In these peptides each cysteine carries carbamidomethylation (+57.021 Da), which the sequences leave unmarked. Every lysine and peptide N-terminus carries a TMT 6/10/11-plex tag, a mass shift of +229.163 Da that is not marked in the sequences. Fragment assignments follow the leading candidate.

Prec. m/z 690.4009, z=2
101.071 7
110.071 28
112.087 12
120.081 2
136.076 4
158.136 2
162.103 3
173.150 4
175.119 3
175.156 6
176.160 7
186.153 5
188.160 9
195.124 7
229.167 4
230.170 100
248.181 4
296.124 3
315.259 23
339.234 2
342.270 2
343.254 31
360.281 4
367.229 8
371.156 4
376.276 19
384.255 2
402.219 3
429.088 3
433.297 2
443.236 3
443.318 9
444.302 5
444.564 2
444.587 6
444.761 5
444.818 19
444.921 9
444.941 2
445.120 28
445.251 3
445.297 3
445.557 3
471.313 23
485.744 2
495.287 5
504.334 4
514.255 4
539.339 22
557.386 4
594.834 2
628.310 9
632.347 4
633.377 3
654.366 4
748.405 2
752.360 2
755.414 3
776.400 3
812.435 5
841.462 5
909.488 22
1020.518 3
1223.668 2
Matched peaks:
imm. Q 101.07
imm. Y 136.08
tag ion 230.17
a1 315.26
b1 343.25
internal PGTD 371.16
y1 376.28
a2 443.32
b2 471.31
y2 539.34
y3 654.37
y4 755.41
y5 812.44
b6 841.46
y6 909.49
y7-NH3 1020.52
Best candidate: LQPGTDYK [almost certain, 99%]
Mods: only the fixed ones
Formula: C57[13C]8H104N12[15N]2O18
Monoisotopic mass: 1378.7862 Da
Precursor mass error: +0.8 ppm
Cleavages seen: 7 of 7
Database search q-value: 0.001
From protein: Fibronectin (FN1, P02751)
Protein positions: 1964-1971
Taxon: Homo sapiens
Neutral mass: 1378.787 Da
Cleavage: one end was not made by the enzyme
Order taken from the database: none

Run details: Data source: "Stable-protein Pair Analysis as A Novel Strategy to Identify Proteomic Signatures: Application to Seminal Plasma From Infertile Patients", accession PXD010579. The sample was taken from Homo sapiens. Conditions of this sample: material: seminal plasma. Peptides were generated by digestion with trypsin. Spectra from LTQ Orbitrap Velos, fragmentation method HCD.